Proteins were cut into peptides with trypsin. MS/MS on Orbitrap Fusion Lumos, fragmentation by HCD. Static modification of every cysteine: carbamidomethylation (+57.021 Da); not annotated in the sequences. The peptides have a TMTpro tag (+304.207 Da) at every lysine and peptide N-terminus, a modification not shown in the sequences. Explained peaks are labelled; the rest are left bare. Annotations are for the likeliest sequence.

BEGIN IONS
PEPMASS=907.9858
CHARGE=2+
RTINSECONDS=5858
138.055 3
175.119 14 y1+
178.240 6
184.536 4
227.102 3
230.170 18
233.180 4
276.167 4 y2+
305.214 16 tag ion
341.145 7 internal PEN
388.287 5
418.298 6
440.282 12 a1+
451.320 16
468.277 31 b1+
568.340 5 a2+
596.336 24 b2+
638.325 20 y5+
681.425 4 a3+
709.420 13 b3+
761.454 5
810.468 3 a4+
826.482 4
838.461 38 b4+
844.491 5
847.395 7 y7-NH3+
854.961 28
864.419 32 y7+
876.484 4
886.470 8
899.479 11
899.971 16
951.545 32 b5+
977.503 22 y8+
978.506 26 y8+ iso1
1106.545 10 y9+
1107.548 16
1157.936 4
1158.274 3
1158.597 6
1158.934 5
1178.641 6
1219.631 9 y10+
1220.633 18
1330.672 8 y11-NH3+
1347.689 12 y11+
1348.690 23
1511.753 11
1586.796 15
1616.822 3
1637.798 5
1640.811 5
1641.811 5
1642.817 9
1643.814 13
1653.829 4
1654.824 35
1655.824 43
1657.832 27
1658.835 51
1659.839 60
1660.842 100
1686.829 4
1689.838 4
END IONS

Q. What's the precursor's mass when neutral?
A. 1813.957 Da, where the mass equals 2 times (m/z − 1.00728).

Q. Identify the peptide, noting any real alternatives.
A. YQLEIPENFTTR 99%

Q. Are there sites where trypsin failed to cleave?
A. No, none.

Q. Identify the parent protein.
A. DNA mismatch repair protein Msh6 (MSH6, P52701), residues 977 to 988.